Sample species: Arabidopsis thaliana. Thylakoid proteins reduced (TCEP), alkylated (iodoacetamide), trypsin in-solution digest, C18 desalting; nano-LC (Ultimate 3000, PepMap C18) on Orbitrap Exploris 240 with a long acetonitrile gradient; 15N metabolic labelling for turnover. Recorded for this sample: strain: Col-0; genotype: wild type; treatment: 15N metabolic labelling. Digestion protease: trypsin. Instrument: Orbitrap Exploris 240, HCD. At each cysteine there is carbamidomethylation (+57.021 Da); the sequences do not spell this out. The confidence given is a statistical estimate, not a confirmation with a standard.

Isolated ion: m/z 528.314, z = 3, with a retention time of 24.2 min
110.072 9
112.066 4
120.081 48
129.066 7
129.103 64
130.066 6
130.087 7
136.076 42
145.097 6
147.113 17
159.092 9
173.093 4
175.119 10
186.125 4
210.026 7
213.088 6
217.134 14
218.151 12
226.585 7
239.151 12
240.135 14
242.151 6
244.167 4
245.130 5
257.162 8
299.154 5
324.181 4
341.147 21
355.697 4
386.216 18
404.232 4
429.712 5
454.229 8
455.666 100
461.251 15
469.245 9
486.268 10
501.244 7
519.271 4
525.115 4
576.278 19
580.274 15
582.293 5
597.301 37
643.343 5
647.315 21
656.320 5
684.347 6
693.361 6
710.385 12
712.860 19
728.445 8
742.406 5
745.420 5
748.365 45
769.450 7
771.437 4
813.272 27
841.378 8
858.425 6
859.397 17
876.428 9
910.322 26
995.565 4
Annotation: 147.113 [y1 +K]; 244.167 [y2 +P]; 728.445 [y6]; 173.093 [b3²⁺ +KES]; 643.343 [b7]; 742.406 [b8 +V]; 129.103 [y1-H2O]; 130.087 [y1-NH3]; 240.135 [b2-H2O]
ID: KESGGIAVITINRPK
Conf.: very likely, 90%
Chemical formula: C69H123N21O21
Calculated mass: 1581.9202 Da
Backbone bonds with an ion: 6 of 14
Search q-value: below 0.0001